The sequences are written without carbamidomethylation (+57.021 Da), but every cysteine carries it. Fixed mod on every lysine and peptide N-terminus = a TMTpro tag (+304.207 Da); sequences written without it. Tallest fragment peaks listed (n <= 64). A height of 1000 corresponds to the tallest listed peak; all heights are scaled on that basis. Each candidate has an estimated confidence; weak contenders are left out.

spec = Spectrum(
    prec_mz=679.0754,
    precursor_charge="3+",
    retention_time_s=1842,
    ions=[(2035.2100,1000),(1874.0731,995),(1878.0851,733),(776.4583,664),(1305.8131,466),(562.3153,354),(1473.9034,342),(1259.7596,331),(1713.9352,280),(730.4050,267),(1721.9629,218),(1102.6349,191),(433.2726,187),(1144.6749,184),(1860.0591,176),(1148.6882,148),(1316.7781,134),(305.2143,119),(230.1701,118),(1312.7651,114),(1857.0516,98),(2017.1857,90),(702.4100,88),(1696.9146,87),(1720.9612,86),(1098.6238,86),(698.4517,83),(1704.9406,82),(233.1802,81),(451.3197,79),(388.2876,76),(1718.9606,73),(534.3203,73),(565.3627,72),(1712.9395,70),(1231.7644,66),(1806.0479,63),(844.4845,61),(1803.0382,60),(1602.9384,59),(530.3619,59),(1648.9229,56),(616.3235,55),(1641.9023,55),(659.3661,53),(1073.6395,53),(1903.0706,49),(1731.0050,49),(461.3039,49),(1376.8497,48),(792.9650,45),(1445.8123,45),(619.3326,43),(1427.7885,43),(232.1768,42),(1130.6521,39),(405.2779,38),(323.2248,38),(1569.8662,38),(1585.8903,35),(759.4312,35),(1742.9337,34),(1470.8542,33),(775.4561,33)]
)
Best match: QEPAPKPNNK
Confidence in the match: 0.99
Mods: only the fixed ones
Molecular formula: C72[13C]21H154N18[15N]6O25
Calculated monoisotopic mass: 2034.2044 Da
Cleavages seen: 7 of 9
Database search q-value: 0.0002
Measured neutral mass: 2034.204 Da
Order taken from the database: P5-K6, P7-N8
Fragment matches:
2035.2100  precursor
776.4583  y4
1305.8131  y6
562.3153  b2
1473.9034  y8
1259.7596  b6
730.4050  b4
433.2726  b1
305.2143  cleaved tag
702.4100  a4
698.4517  internal-PAPK
451.3197  y1
534.3203  a2
565.3627  y2
1231.7644  a6
1602.9384  y9
659.3661  b3
1376.8497  y7
405.2779  a1
759.4312  y4-NH3
1470.8542  b8

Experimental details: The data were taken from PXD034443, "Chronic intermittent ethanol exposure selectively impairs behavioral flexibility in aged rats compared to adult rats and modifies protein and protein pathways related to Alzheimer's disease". Species of origin: Rattus norvegicus. Sample conditions: material: hippocampus; time: aged (70 weeks old at start); tmt mix: ethanol gavage and water gavage rats; fraction: 6. The proteins had been digested by trypsin. Instrument of acquisition: Q Exactive HF.